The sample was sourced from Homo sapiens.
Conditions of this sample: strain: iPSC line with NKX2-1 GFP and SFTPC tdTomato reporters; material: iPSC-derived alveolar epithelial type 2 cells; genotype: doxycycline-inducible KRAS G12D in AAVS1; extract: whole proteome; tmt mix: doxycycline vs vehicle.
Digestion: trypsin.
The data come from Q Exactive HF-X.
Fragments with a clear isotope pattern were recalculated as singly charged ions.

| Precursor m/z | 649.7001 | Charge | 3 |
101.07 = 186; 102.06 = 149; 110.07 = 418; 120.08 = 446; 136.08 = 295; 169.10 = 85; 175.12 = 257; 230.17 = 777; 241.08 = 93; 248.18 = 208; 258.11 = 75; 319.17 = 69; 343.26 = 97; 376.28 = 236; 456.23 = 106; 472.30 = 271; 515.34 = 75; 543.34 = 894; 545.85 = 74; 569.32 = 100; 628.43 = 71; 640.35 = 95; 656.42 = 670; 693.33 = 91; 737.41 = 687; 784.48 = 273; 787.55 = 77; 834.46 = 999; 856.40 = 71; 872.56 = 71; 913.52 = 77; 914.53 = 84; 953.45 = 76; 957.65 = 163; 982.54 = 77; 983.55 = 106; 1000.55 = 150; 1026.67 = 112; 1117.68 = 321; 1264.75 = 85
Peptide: [+229.1629]-LEALQESLPPALHGSR - 0.99
Modified residues: a TMT 6/10/11-plex tag on the N-terminus; Molecular formula: C83[13C]4H144N23[15N]O26; Matched intensity: 73%; Bond coverage: 14 of 15; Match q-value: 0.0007; Species: Homo sapiens; Precursor neutral mass: 1946.078 Da; Order taken from the database: G14-S15
Annotation: 101.07 [imm Q]; 102.06 [imm E]; 110.07 [imm H]; 169.10 [int(PA)]; 175.12 [y1]; 230.17 [whole tag]; 258.11 [int(QE)]; 319.17 [y3]; 343.26 [b1]; 456.23 [y4]; 472.30 [b2]; 515.34 [a3]; 543.34 [b3]; 569.32 [y5]; 628.43 [a4]; 640.35 [y6]; 656.42 [b4]; 737.41 [y7]; 784.48 [b5]; 834.46 [y8]; 913.52 [b6]; 914.53 [b6 13C]; 982.54 [b7-18]; 1000.55 [b7]